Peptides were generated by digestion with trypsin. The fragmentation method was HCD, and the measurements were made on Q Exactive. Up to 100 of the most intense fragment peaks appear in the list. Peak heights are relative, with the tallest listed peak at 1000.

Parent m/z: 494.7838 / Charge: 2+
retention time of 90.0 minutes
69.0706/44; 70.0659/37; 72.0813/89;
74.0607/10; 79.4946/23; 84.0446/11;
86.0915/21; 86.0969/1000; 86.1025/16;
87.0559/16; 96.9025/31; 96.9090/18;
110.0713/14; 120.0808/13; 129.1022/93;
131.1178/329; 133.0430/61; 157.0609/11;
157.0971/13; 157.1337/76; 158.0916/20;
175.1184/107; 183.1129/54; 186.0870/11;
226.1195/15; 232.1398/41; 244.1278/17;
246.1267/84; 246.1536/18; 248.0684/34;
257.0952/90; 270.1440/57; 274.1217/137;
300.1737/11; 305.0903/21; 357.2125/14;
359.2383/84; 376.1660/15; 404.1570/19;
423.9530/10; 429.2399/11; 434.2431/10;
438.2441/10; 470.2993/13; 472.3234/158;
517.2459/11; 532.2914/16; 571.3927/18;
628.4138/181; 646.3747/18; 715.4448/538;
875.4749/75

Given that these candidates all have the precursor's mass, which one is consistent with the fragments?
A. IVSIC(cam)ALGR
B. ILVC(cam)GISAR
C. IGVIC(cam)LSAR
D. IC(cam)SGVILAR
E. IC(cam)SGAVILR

Answer D: IC(cam)SGVILAR.

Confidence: 99%
Annotated peaks: [(175.1184, "y1"), (246.1536, "y2"), (359.2383, "y3"), (472.3234, "y4"), (571.3927, "y5"), (628.4138, "y6"), (715.4448, "y7"), (875.4749, "y8"), (438.2441, "y8++"), (274.1217, "b2"), (517.2459, "b5"), (158.0916, "y1-NH3"), (429.2399, "y8-H2O++"), (246.1267, "a2"), (129.1022, "GV-CO internal"), (157.0971, "GV internal"), (226.1195, "SGV-H2O internal"), (244.1278, "SGV internal"), (248.0684, "C(cam)S internal"), (305.0903, "C(cam)SG internal"), (357.2125, "SGVI internal"), (404.1570, "C(cam)SGV internal"), (72.0813, "imm(V)"), (86.0969, "imm(L/I)"), (133.0430, "imm(C(cam))")]